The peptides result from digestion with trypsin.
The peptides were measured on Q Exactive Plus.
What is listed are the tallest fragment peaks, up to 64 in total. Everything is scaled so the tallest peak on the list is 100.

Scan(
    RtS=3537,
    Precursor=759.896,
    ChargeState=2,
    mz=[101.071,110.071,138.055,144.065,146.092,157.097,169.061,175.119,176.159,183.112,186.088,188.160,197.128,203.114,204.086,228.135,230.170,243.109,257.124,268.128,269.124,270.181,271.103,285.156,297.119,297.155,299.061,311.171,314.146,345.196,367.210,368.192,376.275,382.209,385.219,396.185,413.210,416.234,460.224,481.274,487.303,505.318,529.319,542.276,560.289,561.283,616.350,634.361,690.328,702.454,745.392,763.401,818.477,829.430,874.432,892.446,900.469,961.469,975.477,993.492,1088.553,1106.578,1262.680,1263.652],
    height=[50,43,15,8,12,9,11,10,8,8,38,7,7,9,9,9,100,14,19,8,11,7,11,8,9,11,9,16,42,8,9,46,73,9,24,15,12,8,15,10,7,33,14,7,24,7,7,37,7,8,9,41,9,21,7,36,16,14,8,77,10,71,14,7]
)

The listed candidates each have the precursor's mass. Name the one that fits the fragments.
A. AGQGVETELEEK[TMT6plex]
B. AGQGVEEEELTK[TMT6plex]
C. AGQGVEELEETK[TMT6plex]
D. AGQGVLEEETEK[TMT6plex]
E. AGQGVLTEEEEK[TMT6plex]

AGQGVLTEEEEK[TMT6plex] (E).

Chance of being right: 99%
Explained peaks:
y1 376.275
y2 505.318
y3 634.361
y4 763.401
y5 892.446
y6 993.492
y7 1106.578
b3 257.124
b4 314.146
b5 413.210
y2-H2O 487.303
y3-H2O 616.350
y4-H2O 745.392
y5-H2O 874.432
y6-H2O 975.477
b4-NH3 297.119
b5-NH3 396.185
a2 101.071
a5 385.219
GV internal 157.097
GQ internal 186.088
GQG internal 243.109
GVL internal 270.181
QGV internal 285.156
cleaved tag 230.170